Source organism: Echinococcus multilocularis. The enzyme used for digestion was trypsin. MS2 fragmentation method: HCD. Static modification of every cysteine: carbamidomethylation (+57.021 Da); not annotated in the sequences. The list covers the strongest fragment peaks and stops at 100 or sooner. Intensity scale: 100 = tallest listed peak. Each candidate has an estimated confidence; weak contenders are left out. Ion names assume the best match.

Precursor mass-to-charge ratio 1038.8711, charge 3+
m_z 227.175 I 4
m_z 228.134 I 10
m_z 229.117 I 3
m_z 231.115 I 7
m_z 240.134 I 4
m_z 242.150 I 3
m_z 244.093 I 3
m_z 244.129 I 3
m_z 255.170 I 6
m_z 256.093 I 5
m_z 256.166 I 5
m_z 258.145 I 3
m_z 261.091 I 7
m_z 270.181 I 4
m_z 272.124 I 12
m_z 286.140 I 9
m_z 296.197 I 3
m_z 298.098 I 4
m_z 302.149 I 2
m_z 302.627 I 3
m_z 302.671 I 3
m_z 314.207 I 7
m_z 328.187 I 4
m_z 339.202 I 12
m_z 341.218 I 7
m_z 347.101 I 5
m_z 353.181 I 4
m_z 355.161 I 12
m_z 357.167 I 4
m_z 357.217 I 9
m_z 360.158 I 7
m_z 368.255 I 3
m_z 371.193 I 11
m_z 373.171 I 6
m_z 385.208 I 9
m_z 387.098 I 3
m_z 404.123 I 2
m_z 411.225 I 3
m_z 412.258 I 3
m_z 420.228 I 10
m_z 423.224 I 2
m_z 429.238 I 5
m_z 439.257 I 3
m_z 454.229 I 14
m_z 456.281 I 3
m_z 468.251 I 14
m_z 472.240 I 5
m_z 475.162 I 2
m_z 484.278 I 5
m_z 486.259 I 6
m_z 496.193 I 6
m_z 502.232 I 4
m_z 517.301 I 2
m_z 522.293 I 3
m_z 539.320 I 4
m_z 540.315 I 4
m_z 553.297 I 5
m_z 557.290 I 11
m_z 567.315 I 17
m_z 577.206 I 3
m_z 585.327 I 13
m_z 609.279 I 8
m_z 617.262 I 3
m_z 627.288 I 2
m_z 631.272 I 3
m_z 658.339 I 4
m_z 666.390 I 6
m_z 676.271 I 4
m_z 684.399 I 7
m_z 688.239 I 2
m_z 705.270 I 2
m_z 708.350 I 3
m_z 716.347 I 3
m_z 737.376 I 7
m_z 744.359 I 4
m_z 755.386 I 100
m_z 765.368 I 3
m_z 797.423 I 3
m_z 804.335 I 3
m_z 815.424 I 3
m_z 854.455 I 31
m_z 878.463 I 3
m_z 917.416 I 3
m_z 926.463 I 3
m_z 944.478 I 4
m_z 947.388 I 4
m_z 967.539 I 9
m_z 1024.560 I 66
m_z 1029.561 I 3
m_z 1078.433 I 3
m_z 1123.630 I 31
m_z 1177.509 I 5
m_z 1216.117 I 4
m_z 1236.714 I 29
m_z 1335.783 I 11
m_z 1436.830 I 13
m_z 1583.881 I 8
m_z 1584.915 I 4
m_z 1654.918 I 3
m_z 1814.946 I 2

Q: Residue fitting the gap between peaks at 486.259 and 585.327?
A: Gap 99.068: valine (V), residue mass 99.068.

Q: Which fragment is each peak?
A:
y3 +CLK	420.228
y4 +H	557.290
y5 +T	658.339
y6 +P	755.386
y7 +V	854.455
y8 +I	967.539
y8 2+	484.278
y9 +G	1024.560
y10 +V	1123.630
y11 +L	1236.714
y12 +V	1335.783
y13 +T	1436.830
y14 +F	1583.881
y15 +A	1654.918
y16 +C	1814.946
y21 2+	1216.117
b3 +TVL	314.207
b4 +D	429.238
b5 +G	486.259
b6 +V	585.327
b7 +V	684.399
b8 +M	815.424
b9 +E	944.478
y6-H2O	737.376
b3-H2O	296.197
b4-H2O	411.225
b5-H2O	468.251
b6-H2O	567.315
b7-H2O	666.390
b8-H2O	797.423
b9-H2O	926.463
LD internal	229.117
VM internal	231.115
LQ internal	242.150
QD internal	244.093
GVV internal	256.166
ME internal	261.091
LVG internal	270.181
DGV internal	272.124
LDG internal	286.140
HC internal	298.098
VLD internal	328.187
DCA internal	347.101
ELQ-H2O internal	353.181
VME internal	360.158
ELQ internal	371.193
VLDG internal	385.208
QDC internal	404.123
QDCA internal	475.162
MELQ internal	502.232
PTHCL internal	609.279

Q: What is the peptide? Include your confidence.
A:
- TVLDGVVMELQDCAFTVLVGIVPTHCLK | 0.99

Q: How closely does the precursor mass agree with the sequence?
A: Taking 1038.8727 as the calculated m/z, the error equals -1.6 ppm.

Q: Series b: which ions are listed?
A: b3, b4, b5, b6, b7, b8 and b9.